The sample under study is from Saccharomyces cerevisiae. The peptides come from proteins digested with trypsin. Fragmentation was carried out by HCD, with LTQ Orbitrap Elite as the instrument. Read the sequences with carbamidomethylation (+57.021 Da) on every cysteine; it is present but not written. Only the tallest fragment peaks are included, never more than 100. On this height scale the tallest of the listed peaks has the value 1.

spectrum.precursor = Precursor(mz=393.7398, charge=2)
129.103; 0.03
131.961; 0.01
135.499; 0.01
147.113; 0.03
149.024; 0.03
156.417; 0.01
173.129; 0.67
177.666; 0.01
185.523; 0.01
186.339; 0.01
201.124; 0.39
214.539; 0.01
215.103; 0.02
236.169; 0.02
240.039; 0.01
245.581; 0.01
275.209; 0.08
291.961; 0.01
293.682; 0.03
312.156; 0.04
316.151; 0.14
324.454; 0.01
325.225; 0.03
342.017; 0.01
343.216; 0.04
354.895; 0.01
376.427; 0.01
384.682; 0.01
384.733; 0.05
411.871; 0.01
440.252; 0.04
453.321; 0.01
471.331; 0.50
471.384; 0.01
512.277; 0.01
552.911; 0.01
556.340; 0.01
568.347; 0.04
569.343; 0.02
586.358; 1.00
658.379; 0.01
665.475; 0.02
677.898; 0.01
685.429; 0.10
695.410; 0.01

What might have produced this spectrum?
TVDPVKK, fairly confident, 95%

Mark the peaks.
- y1, 147.113
- y2, 275.209
- y4, 471.331
- y4 2+, 236.169
- y5, 586.358
- y5 2+, 293.682
- y6, 685.429
- y6 2+, 343.216
- b2, 201.124
- b3, 316.151
- b5, 512.277
- y1-H2O, 129.103
- y4-H2O, 453.321
- y5-H2O, 568.347
- a2, 173.129
- precursor-H2O 2+, 384.733
- internal VD, 215.103
- internal VDP, 312.156
- internal PVK, 325.225
- internal DPVK, 440.252